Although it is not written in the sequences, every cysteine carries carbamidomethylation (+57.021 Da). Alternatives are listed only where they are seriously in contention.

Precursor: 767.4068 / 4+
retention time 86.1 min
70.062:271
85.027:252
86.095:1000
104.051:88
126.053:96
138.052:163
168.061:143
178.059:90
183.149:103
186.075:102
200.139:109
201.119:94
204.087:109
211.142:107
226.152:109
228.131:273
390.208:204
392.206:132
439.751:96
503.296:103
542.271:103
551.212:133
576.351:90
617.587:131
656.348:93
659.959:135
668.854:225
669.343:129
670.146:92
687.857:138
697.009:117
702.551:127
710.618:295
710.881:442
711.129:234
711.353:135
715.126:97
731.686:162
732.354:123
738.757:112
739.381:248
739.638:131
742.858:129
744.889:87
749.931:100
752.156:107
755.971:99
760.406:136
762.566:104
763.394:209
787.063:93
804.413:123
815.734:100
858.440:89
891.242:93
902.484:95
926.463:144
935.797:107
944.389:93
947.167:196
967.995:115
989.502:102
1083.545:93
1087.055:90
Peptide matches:
* LNPLVSHLSLYDIAATPGVAADVSHINTR plus a sodium ion in place of a proton (+21.982 Da), site not determined	35%
Observed mass: 3065.598 Da
Fragment assignments: [(390.208, "y3"), (503.296, "y4"), (1083.545, "y10"), (542.271, "y10²⁺"), (668.854, "y13²⁺"), (947.167, "y27³⁺"), (710.618, "y27⁴⁺"), (228.131, "b2"), (687.857, "b12²⁺"), (200.139, "a2"), (70.062, "imm. P"), (86.095, "imm. L/I")]

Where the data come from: Material from Morus alba was analysed. Sample details: material: suspension culture cells; extract: total protein, phenol extraction, tryptic digest; time: 72 h. Protein cleavage by trypsin. Instrument = 6550 iFunnel Q-TOF LC/MS; fragmentation = CID.